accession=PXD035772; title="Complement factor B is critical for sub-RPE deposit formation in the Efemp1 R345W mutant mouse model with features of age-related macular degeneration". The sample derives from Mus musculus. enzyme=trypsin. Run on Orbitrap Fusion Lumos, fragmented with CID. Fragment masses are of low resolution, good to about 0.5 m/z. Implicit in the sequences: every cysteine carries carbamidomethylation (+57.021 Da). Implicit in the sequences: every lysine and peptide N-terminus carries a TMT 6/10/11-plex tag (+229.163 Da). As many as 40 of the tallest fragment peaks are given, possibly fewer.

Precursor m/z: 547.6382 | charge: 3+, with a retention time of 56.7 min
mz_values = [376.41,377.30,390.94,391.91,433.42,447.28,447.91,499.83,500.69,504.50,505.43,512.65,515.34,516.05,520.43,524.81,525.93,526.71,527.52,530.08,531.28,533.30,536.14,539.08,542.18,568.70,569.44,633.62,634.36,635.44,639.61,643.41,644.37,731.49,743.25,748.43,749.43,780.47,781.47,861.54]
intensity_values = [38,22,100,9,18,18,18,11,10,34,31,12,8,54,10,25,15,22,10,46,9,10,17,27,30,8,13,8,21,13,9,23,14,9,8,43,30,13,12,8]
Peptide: NIGEHINEEK
Reliability: very strong
Modifications: only the fixed ones
Chemical formula: C65[13C]8H119N17[15N]2O23
Error: -0.5 ppm
Share of listed intensity explained: 38%
Bond coverage: 5 of 9
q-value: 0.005
Source protein: 2-5A-dependent ribonuclease (Rnasel, Q05921)
Taxon: Mus musculus
Measured neutral mass: 1639.893 Da
Order not shown by the fragments: N1-E4
Fragment ions:
376.41	y1
390.94	b5(2+)
447.28	b6(2+)
499.83	y6(2+)
504.50	b7(2+)
633.62	b9(2+)
634.36	y3
643.41	b4
748.43	y4
780.47	b5
861.54	y5